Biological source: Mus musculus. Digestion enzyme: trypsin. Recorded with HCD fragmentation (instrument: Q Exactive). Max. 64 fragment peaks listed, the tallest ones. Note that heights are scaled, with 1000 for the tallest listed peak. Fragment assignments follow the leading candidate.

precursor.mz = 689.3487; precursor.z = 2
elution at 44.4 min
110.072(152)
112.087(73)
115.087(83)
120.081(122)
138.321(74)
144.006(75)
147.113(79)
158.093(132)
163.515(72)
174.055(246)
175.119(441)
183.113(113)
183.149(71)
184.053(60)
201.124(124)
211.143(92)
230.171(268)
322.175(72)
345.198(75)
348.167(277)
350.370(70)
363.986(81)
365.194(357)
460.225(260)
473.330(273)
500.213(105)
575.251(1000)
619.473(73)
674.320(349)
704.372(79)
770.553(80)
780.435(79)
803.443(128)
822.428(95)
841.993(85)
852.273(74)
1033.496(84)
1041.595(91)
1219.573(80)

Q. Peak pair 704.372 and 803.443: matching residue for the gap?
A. Gap 99.071: valine (V), residue mass 99.068.

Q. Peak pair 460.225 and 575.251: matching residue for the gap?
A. Peak-to-peak difference 115.026; matches aspartate (D), residue mass 115.027.

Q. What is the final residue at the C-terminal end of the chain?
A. Arginine (R).

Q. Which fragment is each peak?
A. 575.251 b3, 175.119 y1, 365.194 y2, 674.320 b4, 348.167 y2-NH3, 230.171 intact tag, 460.225 b2, 158.093 y1-NH3, 803.443 y6, 211.143 PL internal, 1033.496 y8, 704.372 y5, 345.198 b1, 112.087 imm. R-NH3, 183.149 PL-CO internal

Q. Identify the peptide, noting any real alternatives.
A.
* [+229.1629]-DDDVPLEW[+3.9949]R (prob. 90%)

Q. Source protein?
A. Bifunctional 3'-phosphoadenosine 5'-phosphosulfate synthase 2 (Papss2, O88428), residues 456 to 464; the same sequence is also encoded elsewhere (other genes: 1).

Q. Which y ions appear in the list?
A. y1, y2, y5, y6 and y8.

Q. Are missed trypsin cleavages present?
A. No.

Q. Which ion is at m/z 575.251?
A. The peak at m/z 575.251 is assigned to b3, which represents the first 3 residues (DDD), charge 1+.